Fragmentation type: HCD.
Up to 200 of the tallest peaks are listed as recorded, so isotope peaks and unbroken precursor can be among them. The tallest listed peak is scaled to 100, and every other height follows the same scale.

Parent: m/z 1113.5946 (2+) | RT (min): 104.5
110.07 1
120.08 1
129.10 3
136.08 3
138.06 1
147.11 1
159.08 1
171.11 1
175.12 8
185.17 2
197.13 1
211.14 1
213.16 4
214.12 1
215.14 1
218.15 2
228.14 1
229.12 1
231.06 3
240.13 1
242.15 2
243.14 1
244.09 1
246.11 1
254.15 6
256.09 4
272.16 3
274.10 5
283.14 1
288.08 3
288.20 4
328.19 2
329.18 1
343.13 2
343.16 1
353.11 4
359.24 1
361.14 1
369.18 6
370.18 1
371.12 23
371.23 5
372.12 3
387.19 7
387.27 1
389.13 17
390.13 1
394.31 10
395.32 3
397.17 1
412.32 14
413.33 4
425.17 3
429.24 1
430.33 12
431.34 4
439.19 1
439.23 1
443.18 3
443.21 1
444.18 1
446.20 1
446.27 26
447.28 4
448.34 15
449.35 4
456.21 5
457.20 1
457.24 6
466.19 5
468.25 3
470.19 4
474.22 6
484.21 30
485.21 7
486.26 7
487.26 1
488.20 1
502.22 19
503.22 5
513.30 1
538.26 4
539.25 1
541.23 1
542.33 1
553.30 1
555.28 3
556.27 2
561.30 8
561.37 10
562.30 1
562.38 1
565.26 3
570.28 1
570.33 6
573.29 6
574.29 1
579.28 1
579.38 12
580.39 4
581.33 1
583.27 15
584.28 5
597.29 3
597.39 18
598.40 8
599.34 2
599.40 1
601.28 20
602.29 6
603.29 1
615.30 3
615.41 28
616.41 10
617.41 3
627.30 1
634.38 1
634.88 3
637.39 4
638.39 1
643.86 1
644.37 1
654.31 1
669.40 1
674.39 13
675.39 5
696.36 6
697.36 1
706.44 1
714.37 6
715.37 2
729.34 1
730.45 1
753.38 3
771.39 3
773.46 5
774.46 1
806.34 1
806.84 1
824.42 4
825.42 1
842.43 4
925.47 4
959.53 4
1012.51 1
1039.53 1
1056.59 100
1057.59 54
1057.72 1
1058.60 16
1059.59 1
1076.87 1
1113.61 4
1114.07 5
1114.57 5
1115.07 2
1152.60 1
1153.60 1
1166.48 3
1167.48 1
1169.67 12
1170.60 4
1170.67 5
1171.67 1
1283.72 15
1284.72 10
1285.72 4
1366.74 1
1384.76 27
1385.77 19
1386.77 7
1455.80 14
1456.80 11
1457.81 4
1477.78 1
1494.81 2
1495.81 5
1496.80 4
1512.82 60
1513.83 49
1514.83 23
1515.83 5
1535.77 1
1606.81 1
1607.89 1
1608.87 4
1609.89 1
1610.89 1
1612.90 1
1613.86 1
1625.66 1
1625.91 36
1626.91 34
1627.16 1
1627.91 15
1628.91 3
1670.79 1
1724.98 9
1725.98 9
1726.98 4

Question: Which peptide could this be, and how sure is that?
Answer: N(+0.98)DGTLVLGATNIPWVLDSAIR [99%]

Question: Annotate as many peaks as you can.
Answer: [(1056.59, "y9"), (1512.82, "y14"), (1057.59, "y9+i"), (1513.83, "y14+i"), (1625.91, "y15"), (1626.91, "y15+i"), (484.21, "b5-H2O"), (1384.76, "y12"), (446.27, "y4"), (1514.83, "y14+2i"), (371.12, "b4-H2O"), (601.28, "b6"), (502.22, "b5"), (1385.77, "y12+i"), (389.13, "b4"), (1058.60, "y9+2i"), (1627.91, "y15+2i"), (583.27, "b6-H2O"), (1283.72, "y11"), (1455.80, "y13"), (674.39, "y6"), (1169.67, "y10"), (1456.80, "y13+i"), (1284.72, "y11+i"), (1724.98, "y16"), (1725.98, "y16+i"), (175.12, "y1"), (561.30, "y5"), (485.21, "b5-H2O+i"), (387.19, "int. DGTL"), (1386.77, "y12+2i"), (573.29, "a6"), (696.36, "b7-H2O"), (254.15, "int. GTL-H2O"), (714.37, "b7"), (602.29, "b6+i"), (474.22, "a5"), (773.46, "y7"), (503.22, "b5+i"), (1170.67, "y10+i"), (371.23, "int. GTLV"), (675.39, "y6+i"), (1515.83, "y14+3i"), (274.10, "int. DGT"), (584.28, "b6-H2O+i"), (447.28, "y4+i"), (1457.81, "y13+2i"), (256.09, "int. DGT-H2O"), (1285.72, "y11+2i"), (1170.60, "b12"), (288.20, "y2"), (213.16, "int. LV"), (824.42, "b9-H2O"), (842.43, "b9"), (959.53, "y8"), (925.47, "b10-H2O"), (1608.87, "y15-NH3"), (1726.98, "y16+2i"), (272.16, "int. GTL"), (753.38, "b8-H2O"), (231.06, "b2"), (372.12, "b4-H2O+i"), (1628.91, "y15+3i"), (288.08, "b3"), (771.39, "b8"), (328.19, "int. VLD"), (715.37, "b7+i"), (1494.81, "y14-H2O"), (185.17, "int. LV-CO"), (242.15, "int. LGA"), (774.46, "y7+i"), (390.13, "b4+i"), (361.14, "a4"), (1152.60, "b12-H2O"), (562.30, "y5+i"), (574.29, "a6+i"), (229.12, "int. LD"), (1607.89, "y15-H2O"), (1610.89, "y15-NH3+2i"), (1171.67, "y10+2i"), (1059.59, "y9+3i"), (697.36, "b7-H2O+i"), (211.14, "int. IP"), (359.24, "y3"), (171.11, "int. LG"), (1609.89, "y15-NH3+i"), (825.42, "b9-H2O+i"), (1153.60, "b12-H2O+i"), (1366.74, "y12-H2O"), (1535.77, "b15-NH3"), (215.14, "int. TL"), (429.24, "y4-NH3"), (603.29, "b6+2i"), (197.13, "int. TL-H2O"), (228.14, "int. NI"), (329.18, "int. TNI"), (159.08, "int. GT")]

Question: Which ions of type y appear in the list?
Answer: y1, y2, y3, y4, y5, y6, y7, y8, y9, y10, y11, y12, y13, y14, y15 and y16.

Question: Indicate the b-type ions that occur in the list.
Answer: b2, b3, b4, b5, b6, b7, b8, b9 and b12.